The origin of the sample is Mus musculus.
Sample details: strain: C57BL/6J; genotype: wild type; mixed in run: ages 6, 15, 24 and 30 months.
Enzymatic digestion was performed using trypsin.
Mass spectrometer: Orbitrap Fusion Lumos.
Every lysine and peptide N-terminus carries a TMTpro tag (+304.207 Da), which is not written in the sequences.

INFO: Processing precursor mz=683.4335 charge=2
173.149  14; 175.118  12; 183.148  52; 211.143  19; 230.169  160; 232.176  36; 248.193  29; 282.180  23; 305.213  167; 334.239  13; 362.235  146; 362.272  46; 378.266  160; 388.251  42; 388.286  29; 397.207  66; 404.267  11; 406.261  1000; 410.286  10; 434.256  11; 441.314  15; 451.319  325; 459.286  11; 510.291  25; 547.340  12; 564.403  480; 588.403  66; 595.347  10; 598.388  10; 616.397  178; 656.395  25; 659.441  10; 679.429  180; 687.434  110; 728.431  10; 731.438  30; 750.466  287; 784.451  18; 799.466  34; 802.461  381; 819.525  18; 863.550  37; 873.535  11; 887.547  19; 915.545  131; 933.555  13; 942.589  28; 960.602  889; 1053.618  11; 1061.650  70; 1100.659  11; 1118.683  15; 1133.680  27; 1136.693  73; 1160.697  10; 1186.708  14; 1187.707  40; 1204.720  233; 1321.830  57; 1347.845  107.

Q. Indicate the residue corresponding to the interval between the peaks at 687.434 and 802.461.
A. The interval measures 115.027 and matches aspartate (D), residue mass 115.027.

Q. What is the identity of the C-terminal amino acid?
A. Lysine, i.e. K.

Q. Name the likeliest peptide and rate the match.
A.
1. TPIADLK | 0.99

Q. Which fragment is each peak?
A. 183.148 (internal PI-CO), 211.143 (internal PI), 282.180 (internal PIA), 305.213 (whole tag), 378.266 (a(1)), 397.207 (internal PIAD), 406.261 (b(1)), 451.319 (y(1)), 510.291 (internal PIADL), 564.403 (y(2)), 588.403 (a(3)), 598.388 (b(3)-H2O), 616.397 (b(3)), 659.441 (a(4)), 679.429 (y(3)), 687.434 (b(4)), 750.466 (y(4)), 784.451 (b(5)-H2O), 802.461 (b(5)), 863.550 (y(5)), 887.547 (a(6)), 915.545 (b(6)), 942.589 (y(6)-H2O), 960.602 (y(6))

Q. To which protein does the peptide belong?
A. Titin (Ttn, A2ASS6), residues 19544 to 19550.